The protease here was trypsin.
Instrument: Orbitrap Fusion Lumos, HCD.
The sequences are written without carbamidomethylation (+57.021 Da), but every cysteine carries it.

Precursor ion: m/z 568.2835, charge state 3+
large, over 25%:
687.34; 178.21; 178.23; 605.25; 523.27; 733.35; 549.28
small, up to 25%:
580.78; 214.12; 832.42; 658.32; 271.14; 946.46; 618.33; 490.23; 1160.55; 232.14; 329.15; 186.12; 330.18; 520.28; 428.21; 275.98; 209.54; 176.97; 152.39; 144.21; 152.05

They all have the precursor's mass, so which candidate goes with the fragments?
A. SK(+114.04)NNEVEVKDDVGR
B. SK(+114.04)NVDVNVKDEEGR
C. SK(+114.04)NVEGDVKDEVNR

It's B: SK(+114.04)NVDVNVKDEEGR. For the b and y ions, the match counts are 3 for A, 12 for B and 5 for C.

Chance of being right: 99%
Peaks accounted for:
186.12: int. NV-CO
214.12: int. NV
232.14: y2+
329.15: int. NVD
330.18: b2+
428.21: int. NVDV
490.23: y4+
523.27: y9++
580.78: y10++
605.25: y5+
658.32: b5+
687.34: y12++
733.35: y6+
832.42: y7+
946.46: y8+
1160.55: y10+